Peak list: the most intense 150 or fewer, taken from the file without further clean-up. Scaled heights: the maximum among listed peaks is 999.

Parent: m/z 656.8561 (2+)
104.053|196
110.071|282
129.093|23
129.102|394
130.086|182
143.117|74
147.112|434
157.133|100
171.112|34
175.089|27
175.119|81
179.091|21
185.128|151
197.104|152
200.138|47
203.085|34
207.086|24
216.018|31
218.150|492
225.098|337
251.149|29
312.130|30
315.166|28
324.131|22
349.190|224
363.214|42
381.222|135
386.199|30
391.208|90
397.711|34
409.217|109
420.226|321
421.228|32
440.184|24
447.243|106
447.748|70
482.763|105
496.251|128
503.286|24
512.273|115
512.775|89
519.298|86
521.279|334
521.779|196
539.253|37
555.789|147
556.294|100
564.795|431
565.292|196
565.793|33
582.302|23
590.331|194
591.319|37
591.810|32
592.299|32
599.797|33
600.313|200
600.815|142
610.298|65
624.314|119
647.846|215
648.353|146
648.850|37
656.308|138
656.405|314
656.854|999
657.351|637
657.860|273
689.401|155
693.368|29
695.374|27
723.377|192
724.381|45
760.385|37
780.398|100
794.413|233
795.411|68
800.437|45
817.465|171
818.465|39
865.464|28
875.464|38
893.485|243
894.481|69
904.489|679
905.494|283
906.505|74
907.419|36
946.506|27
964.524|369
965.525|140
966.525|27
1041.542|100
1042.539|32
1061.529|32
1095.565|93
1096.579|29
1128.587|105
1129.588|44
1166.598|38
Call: IASHSQVAVAMAK, almost certain, 99%
Formula: C56H97N17O17S
Explained intensity: 88%
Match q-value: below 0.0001
Measured neutral mass: 1311.698 Da
Peak assignments:
m/z 656.85: precursor^2
m/z 904.49: y9
m/z 657.35: precursor^2 M+1
m/z 218.15: y2
m/z 147.11: y1
m/z 564.80: y11^2
m/z 129.10: y1-18
m/z 964.52: b10
m/z 225.10: int. SH
m/z 521.28: y10^2
m/z 420.23: y4
m/z 905.49: y9 M+1
m/z 110.07: Imm-H
m/z 893.49: b9
m/z 794.41: b8
m/z 349.19: y3
m/z 647.85: precursor-18^2
m/z 600.31: y12^2
m/z 104.05: Imm-M
m/z 565.29: y11^2 M+1
m/z 521.78: y10^2 M+1
m/z 590.33: y6
m/z 723.38: b7
m/z 130.09: y1-17
m/z 817.47: y8
m/z 689.40: y7
m/z 197.10: int. SH-28
m/z 185.13: b2
m/z 555.79: y11-18^2
m/z 648.35: precursor-18^2 M+1
m/z 600.82: y12^2 M+1
m/z 965.53: b10 M+1
m/z 381.22: a4
m/z 496.25: b5
m/z 624.31: b6
m/z 512.27: y10-18^2
m/z 409.22: b4
m/z 447.24: b9^2
m/z 482.76: b10^2
m/z 1128.59: y11
m/z 556.29: y11-18^2 M+1
m/z 157.13: a2
m/z 1041.54: y10
m/z 1095.57: b11
m/z 391.21: b4-18
m/z 512.78: y10-18^2 M+1
m/z 519.30: y5
m/z 906.51: y9 M+2
m/z 143.12: int. VA-28
m/z 447.75: b9^2 M+1
m/z 894.48: b9 M+1
m/z 795.41: b8 M+1
m/z 200.14: y2-18
m/z 800.44: y8-17
m/z 724.38: b7 M+1
m/z 1129.59: y11 M+1
m/z 818.47: y8 M+1
m/z 1166.60: b12
m/z 875.46: b9-18
m/z 648.85: precursor-18^2 M+2
m/z 203.09: int. AM
m/z 171.11: int. VA
m/z 397.71: b8^2
m/z 565.79: y11^2 M+2
m/z 1042.54: y10 M+1
m/z 421.23: y4 M+1
m/z 312.13: int. SHS
m/z 315.17: int. SQV
m/z 175.09: int. AM-28
m/z 946.51: b10-18
m/z 966.53: b10 M+2
m/z 207.09: int. SH-18

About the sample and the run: Organism of origin: Nasonia vitripennis. The peptides come from proteins digested with trypsin. Spectra were acquired on Q Exactive HF.